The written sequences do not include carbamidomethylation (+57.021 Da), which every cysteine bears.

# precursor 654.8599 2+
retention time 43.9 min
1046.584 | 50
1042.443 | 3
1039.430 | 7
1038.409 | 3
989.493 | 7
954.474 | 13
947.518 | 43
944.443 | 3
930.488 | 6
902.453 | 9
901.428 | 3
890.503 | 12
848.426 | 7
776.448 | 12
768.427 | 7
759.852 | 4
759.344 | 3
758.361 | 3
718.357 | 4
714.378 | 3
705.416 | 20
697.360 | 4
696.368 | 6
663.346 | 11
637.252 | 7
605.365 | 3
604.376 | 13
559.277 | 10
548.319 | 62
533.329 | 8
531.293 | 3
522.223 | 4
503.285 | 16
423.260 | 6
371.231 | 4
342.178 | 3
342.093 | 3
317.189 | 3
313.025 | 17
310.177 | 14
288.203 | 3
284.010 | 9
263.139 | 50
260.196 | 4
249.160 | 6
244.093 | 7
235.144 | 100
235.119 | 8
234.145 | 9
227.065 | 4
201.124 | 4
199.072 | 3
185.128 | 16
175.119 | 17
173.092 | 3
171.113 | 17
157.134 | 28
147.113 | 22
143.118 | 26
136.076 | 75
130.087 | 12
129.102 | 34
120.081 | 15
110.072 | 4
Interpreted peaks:
ion	m/z
y1	147.113
y2	234.145
y5	533.329
y7	705.416
y8	776.448
y9	890.503
y10	947.518
y11	1046.584
b2	263.139
y1-H2O	129.102
y1-NH3	130.087
y10-NH3	930.488
a2	235.144
internal AT	173.092
internal SL	201.124
internal VGNA	342.178
internal ASLV	371.231
immonium Y	136.076
Assignment: YVVGNATASLVSK (prob. 99%)
Monoisotopic mass: 1307.7085 Da
Mass error: -2.5 ppm
Cleavages seen: 8 of 12
Taxon: Homo sapiens
Observed mass: 1307.705 Da

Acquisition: This one is from Homo sapiens. Fragmentation mode: HCD.